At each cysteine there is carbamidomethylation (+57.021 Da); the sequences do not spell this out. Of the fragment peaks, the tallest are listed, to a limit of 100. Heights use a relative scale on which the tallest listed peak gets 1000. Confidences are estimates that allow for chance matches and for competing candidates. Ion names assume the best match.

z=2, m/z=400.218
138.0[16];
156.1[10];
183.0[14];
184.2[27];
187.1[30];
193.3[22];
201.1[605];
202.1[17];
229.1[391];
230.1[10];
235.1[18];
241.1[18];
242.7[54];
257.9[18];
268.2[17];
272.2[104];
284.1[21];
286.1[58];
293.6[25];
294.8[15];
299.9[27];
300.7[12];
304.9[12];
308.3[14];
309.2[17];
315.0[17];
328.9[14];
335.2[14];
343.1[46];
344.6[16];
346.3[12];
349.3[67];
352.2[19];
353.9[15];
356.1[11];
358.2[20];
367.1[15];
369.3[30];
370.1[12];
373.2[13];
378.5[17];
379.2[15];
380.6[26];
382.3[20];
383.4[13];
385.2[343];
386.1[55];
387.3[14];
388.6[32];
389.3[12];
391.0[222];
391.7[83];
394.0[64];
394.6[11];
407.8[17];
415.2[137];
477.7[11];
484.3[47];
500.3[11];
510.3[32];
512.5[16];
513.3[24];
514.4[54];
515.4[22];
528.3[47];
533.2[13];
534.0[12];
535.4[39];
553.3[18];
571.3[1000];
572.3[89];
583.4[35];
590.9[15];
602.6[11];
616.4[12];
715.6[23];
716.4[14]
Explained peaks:
mz,ion
272.2,y2
385.2,y3
514.4,y4
571.3,y5
229.1,b2
286.1,b3
415.2,b4
528.3,b5
510.3,b5-H2O
201.1,a2
391.0,prec-H2O++
386.1,y3 iso1
515.4,y4 iso1
572.3,y5 iso1
Peptide call: DLGEIPR - 98%
Mods: none; Intensity explained: 70%; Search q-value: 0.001; Taxon: Trypanosoma brucei; Measured neutral mass: 798.421 Da

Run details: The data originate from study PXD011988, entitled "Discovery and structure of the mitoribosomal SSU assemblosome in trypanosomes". Organism: Trypanosoma brucei brucei TREU927. Reduction (TCEP), alkylation (iodoacetamide), Lys-C and trypsin digestion, Sep-Pak tC18 cleanup; LC-MS/MS on LTQ Orbitrap Elite, 120,000 resolution MS1, ion trap fragmentation. Conditions of this sample: strain: TREU927; material: affinity-purified mitoribosomal small subunit assembly intermediate. Protease: trypsin. The data come from LTQ Orbitrap Elite. Fragments were measured at unit resolution, so match them within 0.5 m/z.